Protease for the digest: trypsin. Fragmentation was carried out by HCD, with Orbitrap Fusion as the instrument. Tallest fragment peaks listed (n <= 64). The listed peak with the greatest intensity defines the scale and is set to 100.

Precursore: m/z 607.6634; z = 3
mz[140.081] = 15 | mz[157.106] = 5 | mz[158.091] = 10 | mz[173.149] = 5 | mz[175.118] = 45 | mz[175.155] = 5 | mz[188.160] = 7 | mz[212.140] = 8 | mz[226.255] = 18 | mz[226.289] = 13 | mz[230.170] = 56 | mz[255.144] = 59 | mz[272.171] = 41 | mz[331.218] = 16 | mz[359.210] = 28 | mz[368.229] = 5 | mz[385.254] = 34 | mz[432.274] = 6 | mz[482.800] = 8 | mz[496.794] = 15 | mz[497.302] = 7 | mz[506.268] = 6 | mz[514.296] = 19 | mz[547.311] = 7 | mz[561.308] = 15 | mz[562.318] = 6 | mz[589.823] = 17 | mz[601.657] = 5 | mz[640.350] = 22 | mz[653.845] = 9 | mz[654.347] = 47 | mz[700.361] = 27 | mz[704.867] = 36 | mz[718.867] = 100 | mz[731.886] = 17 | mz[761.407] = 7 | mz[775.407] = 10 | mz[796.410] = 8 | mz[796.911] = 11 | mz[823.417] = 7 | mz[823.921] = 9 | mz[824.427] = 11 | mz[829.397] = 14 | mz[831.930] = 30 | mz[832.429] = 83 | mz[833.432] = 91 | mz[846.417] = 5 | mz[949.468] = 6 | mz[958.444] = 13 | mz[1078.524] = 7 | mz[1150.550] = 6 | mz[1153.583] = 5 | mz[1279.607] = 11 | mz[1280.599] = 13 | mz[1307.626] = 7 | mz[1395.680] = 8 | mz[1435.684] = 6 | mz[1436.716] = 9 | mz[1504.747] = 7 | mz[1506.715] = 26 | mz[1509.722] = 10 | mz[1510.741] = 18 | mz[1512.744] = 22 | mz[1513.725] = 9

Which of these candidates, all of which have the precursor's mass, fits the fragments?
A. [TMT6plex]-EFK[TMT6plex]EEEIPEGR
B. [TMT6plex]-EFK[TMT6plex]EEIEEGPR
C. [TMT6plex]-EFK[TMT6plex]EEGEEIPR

Select C ([TMT6plex]-EFK[TMT6plex]EEGEEIPR).

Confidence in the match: 99%
What each peak is:
- 157.106: y1-H2O
- 158.091: y1-NH3
- 175.118: y1
- 230.170: cleaved tag
- 255.144: y2-NH3
- 272.171: y2
- 331.218: a1
- 359.210: b1
- 368.229: y3-NH3
- 385.254: y3
- 432.274: b3++
- 496.794: b4++
- 514.296: y4
- 561.308: b5++
- 589.823: b6++
- 601.657: precursor-H2O+++
- 654.347: b7++
- 700.361: y6
- 718.867: b8++
- 731.886: y10++
- 775.407: b9++
- 829.397: y7
- 958.444: y8
- 1436.716: b8